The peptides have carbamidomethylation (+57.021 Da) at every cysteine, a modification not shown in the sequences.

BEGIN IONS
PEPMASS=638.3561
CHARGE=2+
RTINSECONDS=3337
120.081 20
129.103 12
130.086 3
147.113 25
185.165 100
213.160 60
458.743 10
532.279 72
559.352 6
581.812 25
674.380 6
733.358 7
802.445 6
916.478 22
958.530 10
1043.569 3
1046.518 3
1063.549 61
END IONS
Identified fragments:
  147.113 y1 +K
  559.352 y5
  674.380 y6 +D
  802.445 y7 +Q
  916.478 y8 +N
  458.743 y8^2
  1063.549 y9 +F
  532.279 y9^2
  581.812 y10^2 +V
  213.160 b2 +IV
  129.103 y1-H2O
  130.086 y1-NH3
  1046.518 y9-NH3
  185.165 a2
  120.081 imm F
Candidate peptides: {"IVFNQDKQGVK": "firm, 99%"}
Elemental formula: C57H94N16O17
Monoisotopic mass: 1274.6983 Da
Error: -0.5 ppm
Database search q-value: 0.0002
From protein: 2-isopropylmalate synthase (leuA, Q88P28)
Position in protein: 140-150
Species: Pseudomonas putida
Order taken from the database: K7-V10

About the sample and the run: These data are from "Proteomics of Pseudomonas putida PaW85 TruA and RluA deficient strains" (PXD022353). Sample origin: Pseudomonas putida KT2440. The sample: strain: PaW85 (KT2440 isogenic); material: whole cells; genotype: truA deletion; medium: M9 glucose + casamino acids; time: mid-log phase. Digestion: trypsin. Source instrument: LTQ Orbitrap XL.